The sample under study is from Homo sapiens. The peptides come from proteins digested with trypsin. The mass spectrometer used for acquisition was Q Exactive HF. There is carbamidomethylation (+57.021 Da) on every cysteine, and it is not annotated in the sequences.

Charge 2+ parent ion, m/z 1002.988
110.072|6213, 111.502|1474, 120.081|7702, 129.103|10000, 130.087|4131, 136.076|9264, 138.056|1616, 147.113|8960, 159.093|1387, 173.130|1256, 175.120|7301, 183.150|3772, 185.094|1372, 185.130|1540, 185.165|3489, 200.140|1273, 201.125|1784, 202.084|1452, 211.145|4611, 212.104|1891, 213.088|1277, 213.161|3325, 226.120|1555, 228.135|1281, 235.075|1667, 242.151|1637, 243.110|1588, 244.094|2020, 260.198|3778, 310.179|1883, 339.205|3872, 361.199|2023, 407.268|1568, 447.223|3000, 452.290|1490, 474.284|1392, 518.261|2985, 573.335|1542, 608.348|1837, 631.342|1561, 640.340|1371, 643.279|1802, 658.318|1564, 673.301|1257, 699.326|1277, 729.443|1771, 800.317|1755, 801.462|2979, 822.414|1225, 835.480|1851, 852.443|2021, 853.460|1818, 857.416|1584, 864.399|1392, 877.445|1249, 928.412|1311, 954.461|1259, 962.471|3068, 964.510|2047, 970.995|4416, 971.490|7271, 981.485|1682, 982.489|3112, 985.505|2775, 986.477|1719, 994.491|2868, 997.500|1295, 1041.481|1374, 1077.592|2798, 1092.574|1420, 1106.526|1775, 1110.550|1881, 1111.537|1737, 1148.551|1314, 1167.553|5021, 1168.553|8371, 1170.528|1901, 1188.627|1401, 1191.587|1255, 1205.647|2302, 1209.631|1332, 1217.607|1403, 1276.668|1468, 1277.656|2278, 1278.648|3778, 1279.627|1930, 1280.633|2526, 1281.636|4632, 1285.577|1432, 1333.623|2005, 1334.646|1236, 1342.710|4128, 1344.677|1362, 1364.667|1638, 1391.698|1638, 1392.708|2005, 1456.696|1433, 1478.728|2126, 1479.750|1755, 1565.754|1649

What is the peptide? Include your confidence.
- SM(ox)QNWHQLENLSNFIK, probability 0.98

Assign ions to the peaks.
- Imm-H, 110.072
- Imm-F, 120.081
- y1-H2O, 129.103
- y1-NH3, 130.087
- y1, 147.113
- Imm-W, 159.093
- b2, 235.075
- y2, 260.198
- y3, 407.268
- y5, 608.348
- b11^2, 699.326
- b6, 800.317
- y7, 835.480
- b14-H2O^2, 864.399
- y14-NH3^2, 877.445
- y8, 964.510
- y9, 1077.592
- y10-NH3, 1188.627
- y10, 1205.647
- y11, 1342.710

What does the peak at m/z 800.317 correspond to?
Peak at m/z 800.317, assigned b6: the first 6 residues (SMQNWH), charge 1+.

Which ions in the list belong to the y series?
y1, y2, y3, y5, y7, y8, y9, y10 and y11.

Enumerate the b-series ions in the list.
b2, b6 and b11.